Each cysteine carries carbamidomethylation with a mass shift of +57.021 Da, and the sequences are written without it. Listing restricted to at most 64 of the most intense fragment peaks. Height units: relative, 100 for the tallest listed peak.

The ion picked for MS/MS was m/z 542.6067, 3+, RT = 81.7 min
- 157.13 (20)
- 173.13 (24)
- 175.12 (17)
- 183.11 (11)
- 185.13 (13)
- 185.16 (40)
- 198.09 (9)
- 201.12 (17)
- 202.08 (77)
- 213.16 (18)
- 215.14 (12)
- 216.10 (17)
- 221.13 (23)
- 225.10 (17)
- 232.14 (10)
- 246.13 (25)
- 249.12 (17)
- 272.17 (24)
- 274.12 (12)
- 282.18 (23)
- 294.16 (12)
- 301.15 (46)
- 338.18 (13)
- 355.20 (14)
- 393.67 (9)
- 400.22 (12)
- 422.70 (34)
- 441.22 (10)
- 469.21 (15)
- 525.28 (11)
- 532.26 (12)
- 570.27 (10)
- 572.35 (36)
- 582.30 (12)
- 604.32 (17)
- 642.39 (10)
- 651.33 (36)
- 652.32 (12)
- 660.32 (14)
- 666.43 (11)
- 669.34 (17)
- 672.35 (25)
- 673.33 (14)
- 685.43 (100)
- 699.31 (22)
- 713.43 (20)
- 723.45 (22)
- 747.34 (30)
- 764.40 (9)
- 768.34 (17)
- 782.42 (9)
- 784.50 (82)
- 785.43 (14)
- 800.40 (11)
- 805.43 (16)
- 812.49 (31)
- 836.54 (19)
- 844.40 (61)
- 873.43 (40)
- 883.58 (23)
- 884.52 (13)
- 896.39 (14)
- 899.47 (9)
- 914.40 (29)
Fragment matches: y1 = 175.12 | y2 = 272.17 | y4 = 532.26 | y5 = 660.32 | y6 = 747.34 | y7 = 844.40 | y7++ = 422.70 | b2 = 225.10 | b3 = 338.18 | b5 = 582.30 | b6 = 669.34 | b7 = 782.42 | b6-H2O = 651.33 | b7-H2O = 764.40
Likeliest peptide: HSLPFSLPSQMEPR (99%)
Modified residues: none | Molecular formula: C72H112N20O21S | Matched intensity: 22% | Bonds covered: 10 of 13 | Neutral mass: 1624.798 Da

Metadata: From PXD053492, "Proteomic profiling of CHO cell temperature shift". The sample originates from Cricetulus griseus. Conditions of this sample: strain: CHO-K1 (monoclonal antibody producing); material: cells; medium: SFM-II; treatment: 37 °C (no shift). Protein cleavage by trypsin. Spectra were acquired by HCD fragmentation; the instrument was Orbitrap Eclipse.